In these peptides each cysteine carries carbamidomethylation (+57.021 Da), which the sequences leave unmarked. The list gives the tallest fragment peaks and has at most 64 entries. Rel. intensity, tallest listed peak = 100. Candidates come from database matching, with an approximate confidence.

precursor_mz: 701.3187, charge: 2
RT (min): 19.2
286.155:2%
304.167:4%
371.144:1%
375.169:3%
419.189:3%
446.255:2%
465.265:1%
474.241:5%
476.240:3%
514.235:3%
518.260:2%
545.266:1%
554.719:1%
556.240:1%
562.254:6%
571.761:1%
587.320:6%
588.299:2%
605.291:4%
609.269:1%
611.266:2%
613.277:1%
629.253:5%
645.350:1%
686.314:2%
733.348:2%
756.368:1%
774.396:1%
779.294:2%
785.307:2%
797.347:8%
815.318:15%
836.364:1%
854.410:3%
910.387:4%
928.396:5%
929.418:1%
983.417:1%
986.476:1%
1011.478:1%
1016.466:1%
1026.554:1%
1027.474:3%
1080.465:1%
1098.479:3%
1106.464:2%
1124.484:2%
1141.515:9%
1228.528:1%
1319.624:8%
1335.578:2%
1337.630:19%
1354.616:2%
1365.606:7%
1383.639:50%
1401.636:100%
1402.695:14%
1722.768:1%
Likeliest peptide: IM[Oxidation]NVIGESVDER with an aluminium ion in place of three protons (+23.958 Da) (unlocalised) 90%
Protein match: ATP synthase subunit beta (AM587_10013144, W2GK80); Precursor neutral mass: 1400.623 Da
Peak assignments: y2 = 304.167; y3 = 419.189; y4 = 518.260; y5 = 605.291; y7 = 815.318; y8 = 928.396; y9 = 1027.474; y9++ = 514.235; y10 = 1141.515; b3 = 375.169; b4 = 474.241; b5 = 587.320; b7 = 797.347; b10 = 1098.479; y2-H2O = 286.155; y8-H2O = 910.387; y10-NH3 = 1124.484; y10-H2O++ = 562.254; b7-CH4SO = 733.348; b10-H2O = 1080.465; p = 1401.636

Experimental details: The analysed material came from Phytophthora nicotianae. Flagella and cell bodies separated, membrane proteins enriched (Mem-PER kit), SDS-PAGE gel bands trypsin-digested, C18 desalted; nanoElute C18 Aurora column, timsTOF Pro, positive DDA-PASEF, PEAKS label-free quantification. Recorded for this sample: material: zoospore flagella membrane fraction; time: zoospore stage; medium: V8 liquid medium, then 2% water agar for 7 days, zoospores released in water; extract: membrane-enriched (Mem-PER), SDS-PAGE gel band in-gel tryptic digest. Protein digestion was performed with trypsin. The peptides were measured on timsTOF Pro.